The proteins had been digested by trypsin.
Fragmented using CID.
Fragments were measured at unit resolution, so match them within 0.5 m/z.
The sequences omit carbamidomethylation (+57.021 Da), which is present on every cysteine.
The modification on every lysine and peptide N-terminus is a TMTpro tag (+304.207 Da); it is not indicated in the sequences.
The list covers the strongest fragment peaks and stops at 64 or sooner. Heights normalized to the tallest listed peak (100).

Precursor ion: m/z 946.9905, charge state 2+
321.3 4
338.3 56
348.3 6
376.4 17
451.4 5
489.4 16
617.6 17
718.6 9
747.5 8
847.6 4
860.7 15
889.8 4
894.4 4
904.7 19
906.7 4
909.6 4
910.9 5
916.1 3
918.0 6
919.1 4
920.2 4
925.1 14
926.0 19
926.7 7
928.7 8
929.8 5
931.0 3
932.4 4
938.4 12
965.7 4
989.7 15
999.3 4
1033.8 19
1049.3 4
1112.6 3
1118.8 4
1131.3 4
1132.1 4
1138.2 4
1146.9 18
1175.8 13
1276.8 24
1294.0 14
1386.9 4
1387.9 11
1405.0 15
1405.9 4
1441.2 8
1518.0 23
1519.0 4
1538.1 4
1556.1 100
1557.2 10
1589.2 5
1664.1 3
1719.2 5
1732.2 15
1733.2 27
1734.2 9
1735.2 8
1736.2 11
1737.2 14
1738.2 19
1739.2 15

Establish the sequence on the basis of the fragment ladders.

The precursor at m/z 946.9905 with charge 2+ has a neutral mass of 1891.966 Da.

y series, C-terminal residue first, counted from water plus a proton (19.018):
y2 338.3: +319.3 = a gap (could be R + Y, in either order)
y 747.5: +409.2 = a gap, left open
y 860.7: +113.2 = L/I
y 989.7: +129.0 = E
y 1175.8: +186.1 = a gap (could be W, or A + D, or E + G, or S + V, in either order)
y 1276.8: +101.0 = T
y 1405.0: +128.2 = Q
y 1518.0: +113.0 = L/I
From the last y ion to the intact peptide (MH+): 375.0 = A with the terminal +304.21

b ions in order from the N-terminus, measured from a proton (1.007):
b1 376.4: +375.4 = A with the terminal +304.21
b2 489.4: +113.0 = L/I
b3 617.6: +128.2 = Q
b4 718.6: +101.0 = T
b 904.7: +186.1 = a gap (could be W, or A + D, or E + G, or S + V, in either order)
b 1033.8: +129.1 = E
b 1146.9: +113.1 = L/I
b 1294.0: +147.1 = F
b 1441.2: +147.2 = F
b 1556.1: +114.9 = D
b 1719.2: +163.1 = Y
Difference between MH+ less water and the last b ion: 155.8 = R

That gives ALQT<186.1>ELFFDYR; these steps do not settle the rest. Mass does not tell L from I, so L stands for either.

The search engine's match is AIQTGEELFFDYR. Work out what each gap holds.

The gap of 186.1 is GE, calculated 186.064.
Whole peptide: calculated 1891.964 Da, measured 1891.966.

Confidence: 0.99
What each peak is: y2 = 338.3; y5 = 747.5; y6 = 860.7; y7 = 989.7; y9 = 1175.8; y10 = 1276.8; y11 = 1405.0; y12 = 1518.0; b1 = 376.4; b2 = 489.4; b3 = 617.6; b4 = 718.6; b6 = 904.7; b7 = 1033.8; b8 = 1146.9; b9 = 1294.0; b10 = 1441.2; b11 = 1556.1; b12 = 1719.2; y11-18 = 1386.9; b11-18 = 1538.1; a1 = 348.3; p-18^2 = 938.4; y11 13C = 1405.9; y12 13C = 1519.0; b11 13C = 1557.2